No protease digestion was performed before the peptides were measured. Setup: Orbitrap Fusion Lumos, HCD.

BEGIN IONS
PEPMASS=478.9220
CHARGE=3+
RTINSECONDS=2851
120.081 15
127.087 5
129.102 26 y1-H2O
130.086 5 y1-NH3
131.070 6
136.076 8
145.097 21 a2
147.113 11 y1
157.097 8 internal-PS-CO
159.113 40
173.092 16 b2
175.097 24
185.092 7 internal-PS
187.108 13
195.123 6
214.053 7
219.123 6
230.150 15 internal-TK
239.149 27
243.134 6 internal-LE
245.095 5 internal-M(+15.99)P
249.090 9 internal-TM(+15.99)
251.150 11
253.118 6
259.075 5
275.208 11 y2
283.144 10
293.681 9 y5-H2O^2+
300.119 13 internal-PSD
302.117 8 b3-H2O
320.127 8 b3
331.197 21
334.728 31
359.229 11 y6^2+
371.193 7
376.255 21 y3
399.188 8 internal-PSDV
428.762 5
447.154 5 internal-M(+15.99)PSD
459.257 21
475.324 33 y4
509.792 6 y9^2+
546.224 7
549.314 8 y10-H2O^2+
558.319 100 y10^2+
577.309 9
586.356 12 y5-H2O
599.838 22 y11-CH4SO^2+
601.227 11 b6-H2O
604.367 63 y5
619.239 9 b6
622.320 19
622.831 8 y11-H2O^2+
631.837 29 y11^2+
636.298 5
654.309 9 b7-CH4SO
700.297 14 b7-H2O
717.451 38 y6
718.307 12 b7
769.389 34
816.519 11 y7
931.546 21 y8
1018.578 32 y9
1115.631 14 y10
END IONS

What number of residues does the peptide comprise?
13 amino acid residues.

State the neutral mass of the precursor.
It comes to 1433.744 Da, via (m/z − 1.00728) × 3.

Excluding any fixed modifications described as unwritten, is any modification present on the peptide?
Yes, this peptide carries oxidation on M3.

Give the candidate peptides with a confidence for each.
ATM(+15.99)PSDVLEVTKK (0.99)
Likely co-fragmented peptide: SVFYGAPSK [z=2] - b2 187.108, y3 331.197, y5 459.257, y6 622.320, y7 769.389